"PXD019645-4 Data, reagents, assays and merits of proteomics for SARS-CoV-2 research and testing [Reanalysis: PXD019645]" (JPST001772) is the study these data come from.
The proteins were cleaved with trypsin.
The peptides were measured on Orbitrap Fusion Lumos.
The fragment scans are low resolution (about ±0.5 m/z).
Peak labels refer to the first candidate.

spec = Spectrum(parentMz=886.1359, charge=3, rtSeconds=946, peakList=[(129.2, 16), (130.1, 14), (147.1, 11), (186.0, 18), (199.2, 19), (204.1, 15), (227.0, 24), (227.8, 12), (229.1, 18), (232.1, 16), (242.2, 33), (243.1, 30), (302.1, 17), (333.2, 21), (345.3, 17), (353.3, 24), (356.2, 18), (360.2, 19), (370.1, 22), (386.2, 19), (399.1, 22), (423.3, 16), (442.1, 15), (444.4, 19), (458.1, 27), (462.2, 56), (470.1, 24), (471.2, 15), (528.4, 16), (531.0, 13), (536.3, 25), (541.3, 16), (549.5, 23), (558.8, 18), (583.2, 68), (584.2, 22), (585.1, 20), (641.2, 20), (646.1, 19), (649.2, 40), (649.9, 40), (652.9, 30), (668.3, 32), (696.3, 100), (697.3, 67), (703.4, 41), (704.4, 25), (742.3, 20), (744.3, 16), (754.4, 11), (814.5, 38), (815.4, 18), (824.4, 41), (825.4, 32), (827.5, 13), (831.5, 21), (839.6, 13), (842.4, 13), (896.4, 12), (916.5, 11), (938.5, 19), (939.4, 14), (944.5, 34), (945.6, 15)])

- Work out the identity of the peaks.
  147.1 → y1
333.2 → y3
462.2 → y4
703.4 → y7
831.5 → y8
944.5 → y9
399.1 → b3
470.1 → b4
583.2 → b5
696.3 → b6
824.4 → b7
938.5 → b8
649.2 → b11++
229.1 → y2-NH3
242.2 → a2
584.2 → b5 13C
945.6 → y9 13C

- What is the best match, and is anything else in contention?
  RLEALLQNC[+57.0215]QAAC[+57.0215]ALLQGAIESVK [99%]

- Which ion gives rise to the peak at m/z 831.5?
  The ion at m/z 831.5 is y8, corresponding to the last 8 residues (QGAIESVK), charge 1+.

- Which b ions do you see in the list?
  b3, b4, b5, b6, b7, b8 and b11.